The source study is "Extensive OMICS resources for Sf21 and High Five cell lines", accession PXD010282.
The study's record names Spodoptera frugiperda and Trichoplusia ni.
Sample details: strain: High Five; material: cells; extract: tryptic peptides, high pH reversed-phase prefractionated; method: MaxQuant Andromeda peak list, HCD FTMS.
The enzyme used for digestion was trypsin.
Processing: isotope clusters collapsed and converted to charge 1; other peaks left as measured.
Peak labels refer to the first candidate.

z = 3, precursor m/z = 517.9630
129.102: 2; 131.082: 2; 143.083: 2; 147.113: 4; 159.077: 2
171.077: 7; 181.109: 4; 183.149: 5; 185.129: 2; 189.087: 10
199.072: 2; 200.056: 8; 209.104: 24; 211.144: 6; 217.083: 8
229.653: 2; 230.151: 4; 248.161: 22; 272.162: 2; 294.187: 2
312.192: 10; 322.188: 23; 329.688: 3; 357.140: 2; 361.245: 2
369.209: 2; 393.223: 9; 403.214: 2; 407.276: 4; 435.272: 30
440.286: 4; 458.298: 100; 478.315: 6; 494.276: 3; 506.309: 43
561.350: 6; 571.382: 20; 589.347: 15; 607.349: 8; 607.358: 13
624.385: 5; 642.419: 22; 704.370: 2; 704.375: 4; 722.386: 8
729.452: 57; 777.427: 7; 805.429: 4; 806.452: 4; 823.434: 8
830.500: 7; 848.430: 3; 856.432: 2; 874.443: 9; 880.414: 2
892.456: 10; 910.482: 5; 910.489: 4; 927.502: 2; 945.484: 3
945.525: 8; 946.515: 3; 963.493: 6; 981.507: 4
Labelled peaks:
- 129.102: y1-H2O
- 131.082: internal-SA-CO
- 147.113: y1
- 159.077: internal-SA
- 171.077: internal-TS-H2O
- 181.109: a2
- 183.149: internal-IP-CO
- 185.129: internal-AI
- 189.087: internal-TS
- 199.072: internal-TN(+0.98)-H2O
- 209.104: b2
- 211.144: internal-IP
- 217.083: internal-TN(+0.98)
- 229.653: y4++
- 230.151: y2-H2O
- 248.161: y2
- 272.162: internal-SAI
- 312.192: internal-PIT
- 322.188: b3
- 361.245: y3
- 403.214: b8-H2O++
- 407.276: a4
- 435.272: b4
- 440.286: y4-H2O
- 458.298: y4
- 478.315: a5
- 506.309: b5
- 571.382: y5
- 589.347: b6-H2O
- 607.358: b6
- 642.419: y6
- 704.375: b7-H2O
- 722.386: b7
- 729.452: y7
- 805.429: b8-H2O
- 823.434: b8
- 830.500: y8
- 892.456: b9-H2O
- 945.525: y9
- 963.493: b10-H2O
- 981.507: b10
Matches:
#1 HAILATN(+0.98)TSAIPITK 0.99
Chemical formula: C69H118N18O22 | Calculated monoisotopic mass: 1550.8668 Da | Bonds covered: 13 of 14 | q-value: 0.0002 | Observed mass: 1550.867 Da | Residues the ladder does not order: H1-A2